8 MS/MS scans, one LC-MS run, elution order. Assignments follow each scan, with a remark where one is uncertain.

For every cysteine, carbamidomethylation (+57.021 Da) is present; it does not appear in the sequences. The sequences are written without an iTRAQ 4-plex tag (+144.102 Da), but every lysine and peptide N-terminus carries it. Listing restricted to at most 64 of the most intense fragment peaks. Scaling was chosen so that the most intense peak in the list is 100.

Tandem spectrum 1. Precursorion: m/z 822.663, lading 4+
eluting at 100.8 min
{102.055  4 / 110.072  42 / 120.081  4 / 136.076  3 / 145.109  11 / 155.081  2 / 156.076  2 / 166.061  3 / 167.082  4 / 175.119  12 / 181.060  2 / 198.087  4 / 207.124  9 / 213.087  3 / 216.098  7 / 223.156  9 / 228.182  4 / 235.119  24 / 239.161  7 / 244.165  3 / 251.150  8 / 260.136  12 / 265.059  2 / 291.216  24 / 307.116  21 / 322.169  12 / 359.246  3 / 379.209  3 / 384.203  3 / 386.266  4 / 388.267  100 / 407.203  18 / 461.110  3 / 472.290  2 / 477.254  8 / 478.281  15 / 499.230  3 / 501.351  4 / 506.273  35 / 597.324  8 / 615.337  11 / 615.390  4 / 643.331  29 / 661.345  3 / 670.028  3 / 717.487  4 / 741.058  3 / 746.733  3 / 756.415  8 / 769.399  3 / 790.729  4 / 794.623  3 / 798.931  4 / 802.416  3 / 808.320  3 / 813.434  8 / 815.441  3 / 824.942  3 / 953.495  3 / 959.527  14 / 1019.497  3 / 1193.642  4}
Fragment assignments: y1 +K 291.216 | y2 +P 388.267 | y3 +L 501.351 | y4 +N 615.390 | y7 +SQE 959.527 | y9 +PH 1193.642 | y9(2+) 597.324 | b1 +D 260.136 | b2 +F 407.203 | b3 +V 506.273 | b4 +H 643.331 | b4(2+) 322.169 | b5 +L 756.415 | b6 +G 813.434 | b8-H3PO4 953.495 | b8-H3PO4(2+) 477.254 | a2 379.209 | a3 478.281 | a4 615.337 | internal TN-H2O 198.087 | internal PH-CO 207.124 | internal PD 213.087 | internal TN 216.098 | internal HL-CO 223.156 | internal PH 235.119 | internal HL 251.150 | internal S(+79.97)P 265.059 | internal FVH 384.203 | E immonium 102.055 | H immonium 110.072 | F immonium 120.081 | whole tag 145.109
Proposed sequence: DFVHLGAS(+79.97)PDTNGKSSLPHSQENLPK 0.90
Elemental formula: C132[13C]9H224N38[15N]3O47P | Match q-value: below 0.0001 | Protein match: Interferon regulatory factor 3 (Irf3, P70671) | Location: 116-141 | Precursor neutral mass: 3286.623 Da

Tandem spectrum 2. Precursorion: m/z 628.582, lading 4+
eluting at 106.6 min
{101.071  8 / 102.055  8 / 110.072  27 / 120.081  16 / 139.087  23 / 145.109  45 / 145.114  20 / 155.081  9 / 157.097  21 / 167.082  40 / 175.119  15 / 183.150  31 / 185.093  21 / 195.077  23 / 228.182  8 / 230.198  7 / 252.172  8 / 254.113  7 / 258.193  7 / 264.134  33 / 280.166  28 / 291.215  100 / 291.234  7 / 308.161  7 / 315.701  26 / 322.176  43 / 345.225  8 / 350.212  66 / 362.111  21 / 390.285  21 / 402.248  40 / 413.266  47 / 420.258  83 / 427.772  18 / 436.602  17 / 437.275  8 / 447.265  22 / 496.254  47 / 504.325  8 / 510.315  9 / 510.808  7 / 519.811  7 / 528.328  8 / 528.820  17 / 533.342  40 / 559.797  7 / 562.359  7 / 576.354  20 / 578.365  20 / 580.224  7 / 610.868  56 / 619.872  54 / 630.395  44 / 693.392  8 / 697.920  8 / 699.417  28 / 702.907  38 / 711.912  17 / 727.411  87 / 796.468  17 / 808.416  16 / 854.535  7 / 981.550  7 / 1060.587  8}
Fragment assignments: y1 +K 291.215 | y2 +E 420.258 | y3 +I 533.342 | y4 +P 630.395 | y4(2+) 315.701 | y7(2+) +PPS(+79.97) 496.254 | b1 +L 258.193 | b2 +S 345.225 | y2-H2O 402.248 | y5-H3PO4 699.417 | y5-H3PO4(2+) 350.212 | y6-H3PO4 796.468 | y7-H3PO4(2+) 447.265 | b6-H3PO4 854.535 | b6-H3PO4(2+) 427.772 | b8-H3PO4(2+) 519.811 | b8-H2O(2+) 559.797 | b9-H3PO4(2+) 576.354 | b10-H3PO4(2+) 619.872 | b12-H3PO4(2+) 711.912 | a1 230.198 | internal SP-CO 157.097 | internal SP-H2O 167.082 | internal SP 185.093 | internal PPS(+79.97) 362.111 | internal SPAK 528.328 | E immonium 102.055 | whole tag 145.109
Proposed sequence: LSPAKS(+79.97)PSLSPSPPS(+79.97)PIEK 0.80
Precursor neutral mass: 2510.299 Da

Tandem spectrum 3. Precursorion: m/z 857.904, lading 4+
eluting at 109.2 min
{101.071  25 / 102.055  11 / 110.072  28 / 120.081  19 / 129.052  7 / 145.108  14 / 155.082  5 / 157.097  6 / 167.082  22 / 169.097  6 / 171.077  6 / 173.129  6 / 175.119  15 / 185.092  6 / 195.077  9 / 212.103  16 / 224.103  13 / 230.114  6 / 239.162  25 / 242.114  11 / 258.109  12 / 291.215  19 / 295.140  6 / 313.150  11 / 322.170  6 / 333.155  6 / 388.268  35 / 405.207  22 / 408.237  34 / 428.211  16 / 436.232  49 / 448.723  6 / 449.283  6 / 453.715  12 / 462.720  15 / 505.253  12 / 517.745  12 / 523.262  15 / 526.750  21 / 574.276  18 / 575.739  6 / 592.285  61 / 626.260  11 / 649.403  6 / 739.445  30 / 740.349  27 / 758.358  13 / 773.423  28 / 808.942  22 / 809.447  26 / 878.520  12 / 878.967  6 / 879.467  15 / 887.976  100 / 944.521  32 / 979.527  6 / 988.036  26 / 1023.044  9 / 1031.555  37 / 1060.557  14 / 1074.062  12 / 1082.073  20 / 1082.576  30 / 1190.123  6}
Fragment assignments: y1 +R 175.119 | y7 739.445 | y13(2+) 773.423 | y14(2+) +A 808.942 | y16(2+) +GT 887.976 | y17(2+) +L 944.521 | y18(2+) +S 988.036 | y19(2+) +S 1031.555 | y20(2+) +T 1082.073 | b3 +SGF 436.232 | b4 +S 523.262 | y8-NH3 878.520 | y16-H2O(2+) 878.967 | y16-NH3(2+) 879.467 | y18-NH3(2+) 979.527 | y19-NH3(2+) 1023.044 | b4-H2O 505.253 | b5-H3PO4 592.285 | a3 408.237 | internal GP 155.082 | internal PS-CO 157.097 | internal PS-H2O 167.082 | internal PS 185.092 | internal QT-H2O 212.103 | internal QT 230.114 | internal PSQ-H2O 295.140 | internal PSQ 313.150 | Q immonium 101.071 | H immonium 110.072 | F immonium 120.081 | whole tag 145.108 | y14(2+) 13C 809.447 | y20(2+) 13C 1082.576
Proposed sequence: SGFSS(+79.97)PS(+79.97)PSQTSSLGTAFTQHHRPVITGPR 0.65; else SGFSS(+79.97)PSPS(+79.97)QTSSLGTAFTQHHRPVITGPR 0.10
Precursor neutral mass: 3427.587 Da

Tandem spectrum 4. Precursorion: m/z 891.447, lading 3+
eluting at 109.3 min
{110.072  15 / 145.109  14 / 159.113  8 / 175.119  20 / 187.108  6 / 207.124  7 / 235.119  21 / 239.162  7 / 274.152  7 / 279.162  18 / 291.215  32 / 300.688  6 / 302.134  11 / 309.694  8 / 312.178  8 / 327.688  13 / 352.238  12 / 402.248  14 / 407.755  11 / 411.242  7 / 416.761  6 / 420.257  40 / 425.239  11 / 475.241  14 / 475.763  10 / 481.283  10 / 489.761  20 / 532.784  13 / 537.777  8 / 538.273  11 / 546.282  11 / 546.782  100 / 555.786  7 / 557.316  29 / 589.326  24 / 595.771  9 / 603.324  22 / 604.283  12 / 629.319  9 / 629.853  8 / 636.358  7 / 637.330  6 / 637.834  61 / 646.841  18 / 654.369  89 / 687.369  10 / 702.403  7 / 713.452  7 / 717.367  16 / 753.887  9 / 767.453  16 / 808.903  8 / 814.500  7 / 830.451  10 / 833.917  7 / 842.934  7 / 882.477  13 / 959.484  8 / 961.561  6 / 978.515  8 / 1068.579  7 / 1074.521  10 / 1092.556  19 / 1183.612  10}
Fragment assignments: y1 +K 291.215 | y2 +E 420.257 | y3 +H 557.316 | y3(2+) 279.162 | y4 +P 654.369 | y4(2+) 327.688 | y5 +L 767.453 | y6 +D 882.477 | y8 +SV 1068.579 | y9 +D 1183.612 | b1 +E 274.152 | b7(2+) 595.771 | y2-H2O 402.248 | y4-H2O 636.358 | b4-H3PO4 702.403 | b5-H3PO4(2+) 425.239 | b6-H3PO4 978.515 | b6-H3PO4(2+) 489.761 | b7-H3PO4 1092.556 | b7-H3PO4(2+) 546.782 | b8-H3PO4(2+) 603.324 | b9-H3PO4(2+) 646.841 | b11-H3PO4(2+) 753.887 | internal SV-CO 159.113 | internal SV 187.108 | internal PH-CO 207.124 | internal PH 235.119 | internal SVD 302.134 | H immonium 110.072 | whole tag 145.109
Proposed sequence: ESKS(+79.97)FENISVDSVDLPHEK 0.50; else ES(+79.97)KSFENISVDSVDLPHEK 0.45
Protein match: Rho GTPase-activating protein 29 (Arhgap29, Q8CGF1) | Location: 168-186 | Precursor neutral mass: 2671.319 Da

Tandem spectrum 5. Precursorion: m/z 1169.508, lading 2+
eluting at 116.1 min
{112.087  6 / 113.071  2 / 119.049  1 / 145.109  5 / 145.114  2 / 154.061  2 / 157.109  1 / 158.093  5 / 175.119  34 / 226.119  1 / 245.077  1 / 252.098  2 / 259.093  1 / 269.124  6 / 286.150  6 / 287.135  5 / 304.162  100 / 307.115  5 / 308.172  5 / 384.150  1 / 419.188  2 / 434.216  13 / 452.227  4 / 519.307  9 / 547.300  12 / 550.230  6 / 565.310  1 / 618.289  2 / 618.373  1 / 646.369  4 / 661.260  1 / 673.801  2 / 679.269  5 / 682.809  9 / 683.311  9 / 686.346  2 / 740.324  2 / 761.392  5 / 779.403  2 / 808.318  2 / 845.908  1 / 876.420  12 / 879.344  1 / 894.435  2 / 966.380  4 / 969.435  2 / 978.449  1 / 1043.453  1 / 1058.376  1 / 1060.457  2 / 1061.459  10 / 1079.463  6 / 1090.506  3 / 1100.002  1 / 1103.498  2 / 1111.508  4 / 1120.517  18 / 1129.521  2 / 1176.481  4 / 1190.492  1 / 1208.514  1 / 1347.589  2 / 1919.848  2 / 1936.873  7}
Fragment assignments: y1 +R 175.119 | y2 +E 304.162 | y3 +D 419.188 | y4 +M 550.230 | y5 +E 679.269 | y6 +E 808.318 | y7 +A 879.344 | y8 +S 966.380 | y9 +L 1079.463 | y10(2+) +R 618.289 | y11(2+) +E 682.809 | y12(2+) +D 740.324 | b1 +Y 308.172 | b15 1919.848 | y1-H2O 157.109 | y1-NH3 158.093 | y2-H2O 286.150 | y2-NH3 287.135 | y5-H2O 661.260 | y9-H2O 1061.459 | y11-NH3 1347.589 | y11-H2O(2+) 673.801 | b3-H3PO4 434.216 | b4-H3PO4 547.300 | b5-H3PO4 646.369 | b6-H3PO4 761.392 | b7-H3PO4 876.420 | b14-H3PO4(2+) 845.908 | b16-H3PO4 1936.873 | p-H3PO4(2+) 1120.517 | internal DE 245.077 | internal EE 259.093 | R-NH3 immonium 112.087 | whole tag 145.109 | y11(2+) 13C 683.311
Proposed sequence: YGS(+79.97)IVDDERLSAEEMDER 0.99
Elemental formula: C90[13C]3H149N25[15N]O40PS | Protein match: Ras GTPase-activating-like protein IQGAP2 (Iqgap2, Q3UQ44) | Location: 14-31 | Precursor neutral mass: 2337.001 Da

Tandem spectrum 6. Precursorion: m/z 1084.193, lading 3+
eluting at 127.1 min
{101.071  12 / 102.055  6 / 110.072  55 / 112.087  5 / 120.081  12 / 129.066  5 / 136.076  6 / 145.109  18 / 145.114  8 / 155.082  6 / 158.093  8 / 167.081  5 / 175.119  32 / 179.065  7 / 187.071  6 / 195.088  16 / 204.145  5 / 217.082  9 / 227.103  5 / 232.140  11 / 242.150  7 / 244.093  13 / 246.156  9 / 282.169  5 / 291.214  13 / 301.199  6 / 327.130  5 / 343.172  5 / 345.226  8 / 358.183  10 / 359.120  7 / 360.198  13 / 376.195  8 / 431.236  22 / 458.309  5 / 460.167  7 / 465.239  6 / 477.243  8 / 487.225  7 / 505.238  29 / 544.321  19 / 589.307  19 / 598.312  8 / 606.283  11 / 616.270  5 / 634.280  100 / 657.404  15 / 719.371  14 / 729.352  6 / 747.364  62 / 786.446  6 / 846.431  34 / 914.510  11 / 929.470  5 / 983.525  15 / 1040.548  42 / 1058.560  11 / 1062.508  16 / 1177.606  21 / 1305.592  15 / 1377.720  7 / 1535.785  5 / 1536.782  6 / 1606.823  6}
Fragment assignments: y1 +R 175.119 | y2 +A 246.156 | y3 +N 360.198 | y4 +A 431.236 | y5 +L 544.321 | y6 +L 657.404 | y7 +E 786.446 | y8 +Q 914.510 | b1 +S 232.140 | b3 +GS 376.195 | b4 +E 505.238 | b5 +E 634.280 | b6 +I 747.364 | b7 +V 846.431 | b9 +TD 1062.508 | b12 +AGD 1305.592 | y1-NH3 158.093 | y3-NH3 343.172 | y9-H3PO4 983.525 | y10-H3PO4 1040.548 | y11-H3PO4 1177.606 | y11-H3PO4(2+) 589.307 | y13-H3PO4 1377.720 | y15-H3PO4 1535.785 | y16-H3PO4 1606.823 | b3-H2O 358.183 | b4-H2O 487.225 | b5-H2O 616.270 | b6-H2O 729.352 | b8-H2O 929.470 | a1 204.145 | a4 477.243 | a5 606.283 | a6 719.371 | internal AG 129.066 | internal DA 187.071 | internal HG 195.088 | internal SE 217.082 | internal LQ 242.150 | internal DAG 244.093 | internal DAGD 359.120 | Q immonium 101.071 | E immonium 102.055 | H immonium 110.072 | R-NH3 immonium 112.087 | whole tag 145.109 | y15-H3PO4 13C 1536.782
Proposed sequence: SGSEEIVTDAGDLQAGTSLHGS(+79.97)QELLANAR 0.90
Elemental formula: C128[13C]3H217N39[15N]O54P | Precursor neutral mass: 3249.557 Da

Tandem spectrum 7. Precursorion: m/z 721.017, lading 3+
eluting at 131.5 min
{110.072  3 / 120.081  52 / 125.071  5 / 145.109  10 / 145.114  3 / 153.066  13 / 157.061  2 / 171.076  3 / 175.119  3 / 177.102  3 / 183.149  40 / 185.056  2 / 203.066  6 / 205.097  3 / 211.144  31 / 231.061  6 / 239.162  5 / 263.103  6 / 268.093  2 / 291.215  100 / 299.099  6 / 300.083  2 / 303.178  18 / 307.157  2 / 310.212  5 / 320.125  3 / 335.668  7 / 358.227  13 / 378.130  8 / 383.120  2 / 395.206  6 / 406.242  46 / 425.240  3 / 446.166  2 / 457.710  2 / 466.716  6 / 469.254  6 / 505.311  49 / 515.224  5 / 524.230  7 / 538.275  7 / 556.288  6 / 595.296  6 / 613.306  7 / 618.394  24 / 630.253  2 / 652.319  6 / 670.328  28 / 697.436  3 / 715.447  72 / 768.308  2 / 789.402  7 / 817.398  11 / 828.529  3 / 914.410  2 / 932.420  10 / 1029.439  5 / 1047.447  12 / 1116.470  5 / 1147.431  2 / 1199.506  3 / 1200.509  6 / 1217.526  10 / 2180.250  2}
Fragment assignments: y1 +K 291.215 | y2 +D 406.242 | y3 +V 505.311 | y4 +L 618.394 | y5 +P 715.447 | y5(2+) 358.227 | y6 +L 828.529 | b2 +GT 303.178 | b7 768.308 | y5-H2O 697.436 | y14-NH3(2+) 789.402 | b4-H3PO4 469.254 | b5-H3PO4 556.288 | b6-H3PO4 613.306 | b7-H3PO4 670.328 | b8-H3PO4 817.398 | b9-H3PO4 932.420 | b10-H3PO4 1047.447 | internal GF-CO 177.102 | internal LP-CO 183.149 | internal DS-H2O 185.056 | internal DS 203.066 | internal GF 205.097 | internal LP 211.144 | internal DD 231.061 | internal FD 263.103 | internal PLV 310.212 | internal GFD 320.125 | internal FDD 378.130 | internal PLVD 425.240 | F immonium 120.081 | whole tag 145.109
Proposed sequence: GTPS(+79.97)SGGFDDSTLPLVDK 0.60; else GTPSS(+79.97)GGFDDSTLPLVDK 0.40
Protein match: Splicing regulator ARVCF (Arvcf, P98203) | Location: 861-878 | Precursor neutral mass: 2160.029 Da

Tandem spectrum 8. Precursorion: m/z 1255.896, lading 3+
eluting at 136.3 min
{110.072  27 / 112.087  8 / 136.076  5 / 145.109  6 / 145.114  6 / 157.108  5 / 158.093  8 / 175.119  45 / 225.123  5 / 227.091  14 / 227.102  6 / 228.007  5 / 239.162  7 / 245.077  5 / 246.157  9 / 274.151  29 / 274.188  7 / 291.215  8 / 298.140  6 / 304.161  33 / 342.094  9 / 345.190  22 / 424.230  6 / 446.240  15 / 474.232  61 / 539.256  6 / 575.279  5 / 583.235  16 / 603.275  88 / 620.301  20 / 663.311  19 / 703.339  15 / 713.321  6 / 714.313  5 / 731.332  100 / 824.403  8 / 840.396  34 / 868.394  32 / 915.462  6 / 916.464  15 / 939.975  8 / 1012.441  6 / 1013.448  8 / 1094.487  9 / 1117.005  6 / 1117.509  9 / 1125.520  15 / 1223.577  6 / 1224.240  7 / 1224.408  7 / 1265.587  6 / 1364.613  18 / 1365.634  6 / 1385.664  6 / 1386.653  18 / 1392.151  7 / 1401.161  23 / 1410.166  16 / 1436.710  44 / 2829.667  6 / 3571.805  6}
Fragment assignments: y1 +R 175.119 | y2 +E 304.161 | y5 +VME 663.311 | y8 +GYE 1012.441 | y9 +L 1125.520 | y12 +PTI 1436.710 | b1 +E 274.151 | b2 +A 345.190 | b3 +E 474.232 | b4 +E 603.275 | b5 +Q 731.332 | b6 +H 868.394 | b8 +PE 1094.487 | y1-H2O 157.108 | y1-NH3 158.093 | b5-H2O 713.321 | b5-NH3 714.313 | a1 246.157 | a3 446.240 | a4 575.279 | a5 703.339 | a6 840.396 | internal PE 227.102 | internal ED 245.077 | internal PEA 298.140 | H immonium 110.072 | R-NH3 immonium 112.087 | Y immonium 136.076 | whole tag 145.109 | y8 13C 1013.448
Proposed sequence: EAEEQHPEAVNWEDRPST(+79.97)PTILGYEVMEER 0.70; else EAEEQHPEAVNWEDRPS(+79.97)TPTILGYEVMEER 0.20
Protein match: Sorting nexin-16 (Snx16, Q8C080) | Location: 92-121 | Precursor neutral mass: 3764.666 Da

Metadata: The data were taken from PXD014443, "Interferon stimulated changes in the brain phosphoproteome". organism=Mus musculus. Sample conditions: material: primary astrocytes; extract: singly phosphorylated peptides; fraction: 2. enzyme=trypsin. Spectrometer: Q Exactive.